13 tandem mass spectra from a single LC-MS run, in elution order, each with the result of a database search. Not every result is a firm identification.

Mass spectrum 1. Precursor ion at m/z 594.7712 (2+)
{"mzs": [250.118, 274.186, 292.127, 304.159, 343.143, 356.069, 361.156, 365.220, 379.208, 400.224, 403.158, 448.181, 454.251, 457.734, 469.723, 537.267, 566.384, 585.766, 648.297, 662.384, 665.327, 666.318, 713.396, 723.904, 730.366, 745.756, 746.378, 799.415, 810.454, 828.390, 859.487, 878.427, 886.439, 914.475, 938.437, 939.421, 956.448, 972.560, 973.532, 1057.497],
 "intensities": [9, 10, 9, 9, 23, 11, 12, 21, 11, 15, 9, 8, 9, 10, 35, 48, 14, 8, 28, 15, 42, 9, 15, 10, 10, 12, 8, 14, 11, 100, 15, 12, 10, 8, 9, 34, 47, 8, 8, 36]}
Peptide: MTQYQGDFAK 99%
Share of listed intensity explained: 62%; Backbone bonds with an ion: 6 of 9; Source protein: PrkA protein (prkA, Q1D060); Residues: 220-229
Fragment assignments:
mz,ion
343.14,b3-H2O
361.16,b3
365.22,y3
448.18,internal QGDF
469.72,y8-H2O^2
537.27,y5
585.77,prec-H2O^2
648.30,y6-NH3
665.33,y6
828.39,y7
938.44,y8-H2O
939.42,y8-NH3
956.45,y8
1057.50,y9

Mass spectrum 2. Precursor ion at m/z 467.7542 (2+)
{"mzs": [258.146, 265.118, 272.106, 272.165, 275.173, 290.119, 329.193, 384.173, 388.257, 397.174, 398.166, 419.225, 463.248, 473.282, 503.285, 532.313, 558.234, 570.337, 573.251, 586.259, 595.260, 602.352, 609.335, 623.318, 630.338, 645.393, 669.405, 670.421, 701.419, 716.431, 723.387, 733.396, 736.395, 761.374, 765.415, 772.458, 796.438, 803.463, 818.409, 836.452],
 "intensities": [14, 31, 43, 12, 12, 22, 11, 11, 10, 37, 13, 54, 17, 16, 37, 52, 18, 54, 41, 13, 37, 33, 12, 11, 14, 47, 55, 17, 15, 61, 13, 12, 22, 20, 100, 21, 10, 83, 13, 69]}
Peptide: MSALLGNTK 99%
Share of listed intensity explained: 32%; Backbone bonds with an ion: 5 of 8; Source protein: Uncharacterized protein (MXAN_2454, Q1D9J9); Residues: 51-59
Fragment assignments:
mz,ion
258.15,y5-NH3^2
272.11,b3-H2O
290.12,b3
419.23,y4
532.31,y5
645.39,y6
716.43,y7
803.46,y8

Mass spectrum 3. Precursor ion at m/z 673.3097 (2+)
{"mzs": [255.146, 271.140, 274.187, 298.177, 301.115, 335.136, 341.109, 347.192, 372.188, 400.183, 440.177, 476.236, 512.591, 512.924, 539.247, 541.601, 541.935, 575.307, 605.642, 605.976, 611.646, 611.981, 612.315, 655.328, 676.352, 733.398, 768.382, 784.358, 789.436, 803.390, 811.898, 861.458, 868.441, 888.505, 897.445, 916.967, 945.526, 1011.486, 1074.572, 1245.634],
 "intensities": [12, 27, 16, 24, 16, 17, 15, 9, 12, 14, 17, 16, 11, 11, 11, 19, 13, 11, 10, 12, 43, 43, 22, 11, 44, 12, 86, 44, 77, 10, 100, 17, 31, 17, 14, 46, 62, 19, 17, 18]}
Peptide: NGYNLGGEQSGHL 85%
Share of listed intensity explained: 9%; Backbone bonds with an ion: 3 of 12; Source protein: Phosphoglucosamine mutase (glmM, Q1D498); Residues: 329-341
Fragment assignments:
mz,ion
335.14,b3
784.36,y8
897.45,y9
1011.49,y10

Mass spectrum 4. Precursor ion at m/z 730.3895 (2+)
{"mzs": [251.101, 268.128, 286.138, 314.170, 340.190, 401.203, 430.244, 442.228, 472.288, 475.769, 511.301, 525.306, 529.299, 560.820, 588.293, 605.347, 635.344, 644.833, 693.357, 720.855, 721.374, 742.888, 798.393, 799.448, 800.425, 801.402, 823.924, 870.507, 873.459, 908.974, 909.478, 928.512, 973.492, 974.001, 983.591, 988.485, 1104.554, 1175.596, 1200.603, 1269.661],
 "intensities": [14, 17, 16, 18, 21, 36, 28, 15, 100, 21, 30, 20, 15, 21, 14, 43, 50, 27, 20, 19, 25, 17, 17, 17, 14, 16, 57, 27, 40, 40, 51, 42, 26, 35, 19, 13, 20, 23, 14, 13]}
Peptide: YSPELASKPQVVAA 35%
Fragment assignments:
mz,ion
251.10,b2
605.35,y12^2
721.37,prec-H2O^2
870.51,y9
973.49,b9
983.59,y10
1200.60,b11

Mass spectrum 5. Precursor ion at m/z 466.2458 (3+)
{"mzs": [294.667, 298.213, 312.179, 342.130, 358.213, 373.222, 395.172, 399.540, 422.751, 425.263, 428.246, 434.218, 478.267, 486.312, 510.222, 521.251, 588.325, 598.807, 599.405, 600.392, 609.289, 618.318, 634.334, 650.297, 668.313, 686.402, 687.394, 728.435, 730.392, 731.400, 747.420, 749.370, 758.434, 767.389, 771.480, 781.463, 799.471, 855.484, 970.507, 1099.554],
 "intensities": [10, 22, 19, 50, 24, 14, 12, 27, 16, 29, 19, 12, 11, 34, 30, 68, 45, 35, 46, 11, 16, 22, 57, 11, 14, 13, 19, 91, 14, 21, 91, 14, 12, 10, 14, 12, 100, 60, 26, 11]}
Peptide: SLPEDPAVYLHR 99%
Share of listed intensity explained: 35%; Backbone bonds with an ion: 9 of 11; Source protein: ATP-dependent helicase, DEAD/DEAH-box family (dedA, Q1D015); Residues: 344-355
Fragment assignments:
mz,ion
294.67,y4^2
312.18,y2
342.13,internal PED
399.54,y10^3
425.26,y3
428.25,y7^2
510.22,internal PEDPA
588.33,y4
598.81,y10^2
609.29,internal PEDPAV
687.39,y5
758.43,y6
855.48,y7
970.51,y8
1099.55,y9

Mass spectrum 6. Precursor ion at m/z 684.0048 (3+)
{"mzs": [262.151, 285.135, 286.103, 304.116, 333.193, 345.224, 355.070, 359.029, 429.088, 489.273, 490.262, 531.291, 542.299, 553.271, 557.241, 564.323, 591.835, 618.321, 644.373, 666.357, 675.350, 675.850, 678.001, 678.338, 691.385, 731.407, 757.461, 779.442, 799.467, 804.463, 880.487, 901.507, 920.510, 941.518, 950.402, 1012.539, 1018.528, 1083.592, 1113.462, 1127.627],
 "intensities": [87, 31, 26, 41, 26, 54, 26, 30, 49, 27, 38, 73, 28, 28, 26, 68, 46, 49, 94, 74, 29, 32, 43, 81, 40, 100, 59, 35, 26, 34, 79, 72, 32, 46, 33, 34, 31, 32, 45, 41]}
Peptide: QQTATDHGQYYLIADIGR 90%
Share of listed intensity explained: 32%; Backbone bonds with an ion: 6 of 17; Source protein: STAS/SEC14 domain-containing protein (MXAN_7296, Q1CW14); Residues: 44-61
Fragment assignments:
mz,ion
345.22,y3
531.29,y5
542.30,y9^2
557.24,b10-NH3^2
644.37,y6
678.00,prec-H2O^3
678.34,prec-NH3^3
757.46,y7
920.51,y8
950.40,b9-NH3
1083.59,y9
1113.46,b10-NH3

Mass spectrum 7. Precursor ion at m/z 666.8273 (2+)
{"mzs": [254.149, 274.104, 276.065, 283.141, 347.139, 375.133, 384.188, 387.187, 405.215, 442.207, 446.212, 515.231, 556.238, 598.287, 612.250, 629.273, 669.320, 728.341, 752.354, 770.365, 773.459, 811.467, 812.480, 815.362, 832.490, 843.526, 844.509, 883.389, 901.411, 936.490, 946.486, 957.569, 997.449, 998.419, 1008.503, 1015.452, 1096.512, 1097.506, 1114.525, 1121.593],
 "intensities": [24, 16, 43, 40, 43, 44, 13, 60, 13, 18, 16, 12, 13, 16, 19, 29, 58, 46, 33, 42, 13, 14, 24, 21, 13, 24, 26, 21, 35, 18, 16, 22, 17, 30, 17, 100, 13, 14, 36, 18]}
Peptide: LSADPNATMNVSL 99%
Share of listed intensity explained: 60%; Backbone bonds with an ion: 7 of 12; Source protein: Type VI secretion system-associated protein (MXAN_4807, Q1D305); Residues: 81-93
Fragment assignments:
mz,ion
254.15,b3-H2O
274.10,internal SAD
283.14,internal PNA
347.14,internal TMN
384.19,internal PNAT
387.19,b4
515.23,internal PNATM
598.29,b6
629.27,internal PNATMN
669.32,b7
752.35,b8-H2O
770.37,b8
883.39,b9-H2O
901.41,b9
997.45,b10-H2O
998.42,b10-NH3
1015.45,b10
1096.51,b11-H2O
1097.51,b11-NH3
1114.53,b11

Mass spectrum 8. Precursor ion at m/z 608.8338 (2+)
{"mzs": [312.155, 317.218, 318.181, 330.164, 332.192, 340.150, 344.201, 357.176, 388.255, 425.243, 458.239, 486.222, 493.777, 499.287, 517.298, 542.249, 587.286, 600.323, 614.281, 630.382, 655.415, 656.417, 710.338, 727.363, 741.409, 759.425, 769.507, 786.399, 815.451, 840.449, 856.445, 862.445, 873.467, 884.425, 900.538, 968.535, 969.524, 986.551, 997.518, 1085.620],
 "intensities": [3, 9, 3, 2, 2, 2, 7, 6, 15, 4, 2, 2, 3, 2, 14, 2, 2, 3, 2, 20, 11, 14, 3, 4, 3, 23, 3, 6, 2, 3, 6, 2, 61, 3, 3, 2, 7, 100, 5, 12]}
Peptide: MVLNELEAGLK 99%
Share of listed intensity explained: 79%; Backbone bonds with an ion: 8 of 10; Source protein: PrkA protein (prkA, Q1D060); Residues: 484-494
Fragment assignments:
mz,ion
317.22,y3
344.20,b3
357.18,internal LNE
388.26,y4
458.24,b4
486.22,internal NELE
493.78,y9^2
499.29,y5-H2O
517.30,y5
587.29,b5
600.32,prec-NH3^2
630.38,y6
741.41,y7-H2O
759.43,y7
856.45,y8-NH3
873.47,y8
968.54,y9-H2O
969.52,y9-NH3
986.55,y9
1085.62,y10

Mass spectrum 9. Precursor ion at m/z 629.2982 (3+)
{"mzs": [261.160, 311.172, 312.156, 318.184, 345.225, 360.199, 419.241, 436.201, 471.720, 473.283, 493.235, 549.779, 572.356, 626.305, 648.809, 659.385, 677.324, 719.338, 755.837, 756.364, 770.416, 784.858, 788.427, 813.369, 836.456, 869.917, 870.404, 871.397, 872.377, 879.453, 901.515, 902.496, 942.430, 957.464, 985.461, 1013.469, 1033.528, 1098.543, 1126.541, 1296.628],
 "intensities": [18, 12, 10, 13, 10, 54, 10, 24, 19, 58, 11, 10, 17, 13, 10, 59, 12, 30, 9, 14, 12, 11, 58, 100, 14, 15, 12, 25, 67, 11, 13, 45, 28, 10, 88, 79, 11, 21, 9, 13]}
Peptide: FLGMGESMDKLEEFRP 99%
Share of listed intensity explained: 22%; Backbone bonds with an ion: 8 of 15; Source protein: Signal recognition particle protein (ffh, Q1D2W0); Residues: 281-296
Fragment assignments:
mz,ion
261.16,b2
318.18,b3
419.24,y3
626.31,y10^2
677.32,y5
719.34,y12^2
784.86,y13^2
813.37,y14^2
869.92,y15^2
1033.53,y8

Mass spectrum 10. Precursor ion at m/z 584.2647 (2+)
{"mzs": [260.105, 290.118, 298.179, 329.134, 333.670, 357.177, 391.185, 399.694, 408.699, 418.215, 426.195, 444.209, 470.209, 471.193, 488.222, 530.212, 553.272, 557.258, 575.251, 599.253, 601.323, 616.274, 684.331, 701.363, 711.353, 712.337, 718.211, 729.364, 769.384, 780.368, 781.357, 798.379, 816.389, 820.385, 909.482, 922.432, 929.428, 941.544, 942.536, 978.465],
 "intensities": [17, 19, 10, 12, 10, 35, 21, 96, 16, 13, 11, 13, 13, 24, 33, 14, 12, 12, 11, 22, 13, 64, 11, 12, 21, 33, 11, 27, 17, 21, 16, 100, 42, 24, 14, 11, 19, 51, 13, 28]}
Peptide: QMLDQISMAM 99%
Share of listed intensity explained: 52%; Backbone bonds with an ion: 5 of 9; Source protein: ATP-dependent zinc metalloprotease FtsH (ftsH, Q1D491); Residues: 464-473
Fragment assignments:
mz,ion
260.11,b2
290.12,internal SMA
357.18,internal LDQ
444.21,internal DQIS
470.21,b4-H2O
471.19,b4-NH3
488.22,b4
575.25,prec-H2O^2
599.25,b5-NH3
616.27,b5
701.36,a6
711.35,b6-H2O
712.34,b6-NH3
729.36,b6
798.38,b7-H2O
816.39,b7
929.43,b8-H2O

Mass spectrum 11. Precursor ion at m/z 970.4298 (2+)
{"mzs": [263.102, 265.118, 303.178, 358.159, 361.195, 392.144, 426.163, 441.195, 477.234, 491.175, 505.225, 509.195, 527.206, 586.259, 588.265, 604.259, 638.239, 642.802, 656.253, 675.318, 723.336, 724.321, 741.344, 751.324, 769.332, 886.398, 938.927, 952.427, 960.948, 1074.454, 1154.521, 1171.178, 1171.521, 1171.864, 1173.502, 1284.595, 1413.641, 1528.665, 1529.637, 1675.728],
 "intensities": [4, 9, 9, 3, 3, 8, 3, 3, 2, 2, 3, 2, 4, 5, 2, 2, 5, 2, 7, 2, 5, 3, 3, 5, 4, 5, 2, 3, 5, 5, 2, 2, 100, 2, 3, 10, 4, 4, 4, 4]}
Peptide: TYFN(+0.98)ELPGMYFTGDGAR 99%
Share of listed intensity explained: 84%; Backbone bonds with an ion: 9 of 16; Source protein: Acetyl-coenzyme A synthetase (acsA, Q1D984); Residues: 500-516
Fragment assignments:
mz,ion
263.10,internal FN(+0.98)
265.12,b2
303.18,y3
358.16,internal N(+0.98)EL
392.14,internal FN(+0.98)E
426.16,internal YFN(+0.98)
505.23,internal FN(+0.98)EL
509.20,b4-H2O
527.21,b4
586.26,y11^2
638.24,b5-H2O
642.80,y12^2
656.25,b5
723.34,y7
741.34,a6
751.32,b6-H2O
769.33,b6
886.40,y8
1074.45,y10
1171.52,y11
1284.60,y12
1413.64,y13
1528.67,y14
1675.73,y15

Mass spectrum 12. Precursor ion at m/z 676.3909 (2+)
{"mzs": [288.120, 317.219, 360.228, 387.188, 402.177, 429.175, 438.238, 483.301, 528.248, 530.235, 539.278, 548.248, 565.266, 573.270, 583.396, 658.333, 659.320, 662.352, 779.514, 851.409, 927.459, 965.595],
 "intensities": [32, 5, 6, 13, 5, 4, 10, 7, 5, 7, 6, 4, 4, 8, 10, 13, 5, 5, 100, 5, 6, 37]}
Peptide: SAEVWPVPVVLR 85%
Share of listed intensity explained: 70%; Backbone bonds with an ion: 4 of 11; Source protein: Aminopeptidase (MXAN_6822, Q1CXD4); Residues: 474-485
Fragment assignments:
mz,ion
288.12,b3
387.19,b4
483.30,y8^2
573.27,b5
583.40,y5
779.51,y7
965.60,y8

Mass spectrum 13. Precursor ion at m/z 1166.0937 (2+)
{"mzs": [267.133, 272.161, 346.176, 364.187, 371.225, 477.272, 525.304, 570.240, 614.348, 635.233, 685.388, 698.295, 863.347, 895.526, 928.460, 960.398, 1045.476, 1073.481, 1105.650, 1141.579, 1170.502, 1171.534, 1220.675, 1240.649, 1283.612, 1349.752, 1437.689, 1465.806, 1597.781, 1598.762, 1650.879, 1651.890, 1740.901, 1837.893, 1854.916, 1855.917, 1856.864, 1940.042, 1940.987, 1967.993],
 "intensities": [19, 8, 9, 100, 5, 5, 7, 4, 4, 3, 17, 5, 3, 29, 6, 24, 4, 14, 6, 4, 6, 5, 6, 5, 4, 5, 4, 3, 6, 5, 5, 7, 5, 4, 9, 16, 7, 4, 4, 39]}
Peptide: TAVVKDAPLPLDEDQFDIPTF 99%
Share of listed intensity explained: 67%; Backbone bonds with an ion: 10 of 20; Source protein: Cell division protein FtsZ (ftsZ, Q1D0T7); Residues: 375-395
Fragment assignments:
mz,ion
267.13,y2
272.16,b3
346.18,y3-H2O
364.19,y3
371.23,b4
477.27,y4
570.24,internal PLDED
614.35,b6
685.39,b7
698.30,internal PLDEDQ
895.53,b9
1105.65,b11
1220.68,b12
1837.89,b17-NH3
1854.92,b17
1855.92,b17+i
1967.99,b18

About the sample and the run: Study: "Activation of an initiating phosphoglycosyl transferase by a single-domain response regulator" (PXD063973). Sample: Myxococcus xanthus DK 1622. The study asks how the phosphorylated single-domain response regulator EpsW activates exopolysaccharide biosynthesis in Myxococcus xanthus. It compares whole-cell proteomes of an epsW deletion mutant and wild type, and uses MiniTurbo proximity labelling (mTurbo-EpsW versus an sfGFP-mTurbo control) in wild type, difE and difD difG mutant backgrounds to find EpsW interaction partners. Experimental condition: strain: DK1622 background; material: cells. Proteins were subjected to digestion with trypsin. Instrument and fragmentation method: Orbitrap Exploris 480, HCD.